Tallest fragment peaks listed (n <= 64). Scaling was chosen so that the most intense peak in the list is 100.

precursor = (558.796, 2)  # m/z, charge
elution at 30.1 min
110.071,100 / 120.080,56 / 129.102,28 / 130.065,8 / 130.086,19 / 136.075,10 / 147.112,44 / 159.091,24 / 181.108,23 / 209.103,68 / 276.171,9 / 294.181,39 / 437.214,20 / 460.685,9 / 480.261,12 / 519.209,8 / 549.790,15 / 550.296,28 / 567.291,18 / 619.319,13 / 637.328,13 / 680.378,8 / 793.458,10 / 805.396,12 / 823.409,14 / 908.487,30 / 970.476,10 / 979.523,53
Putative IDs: {"HADLLSWFK": "high, 99%"}
Mods: none
Intensity explained: 95%
Protein: Protein-methionine-sulfoxide reductase catalytic subunit MsrP (msrP, Q8XB74)
Position in protein: 43-51
Termini: one end was not made by the enzyme
Marked peaks: imm(H) (110.071), imm(F) (120.080), y(1)-H2O (129.102), y(1)-NH3 (130.086), y(1) (147.112), imm(W) (159.091), a(2) (181.108), b(2) (209.103), y(2)-H2O (276.171), y(2) (294.181), b(4) (437.214), y(3) (480.261), prec-H2O^2+ (549.790), b(5) (550.296), y(4) (567.291), b(6)-H2O (619.319), b(6) (637.328), y(5) (680.378), y(6) (793.458), b(7)-H2O (805.396), b(7) (823.409), y(7) (908.487), b(8) (970.476), y(8) (979.523)

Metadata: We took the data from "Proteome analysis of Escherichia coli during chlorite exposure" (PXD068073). Sample from Escherichia coli. Protease for the digest: trypsin. These spectra were measured on Orbitrap Astral.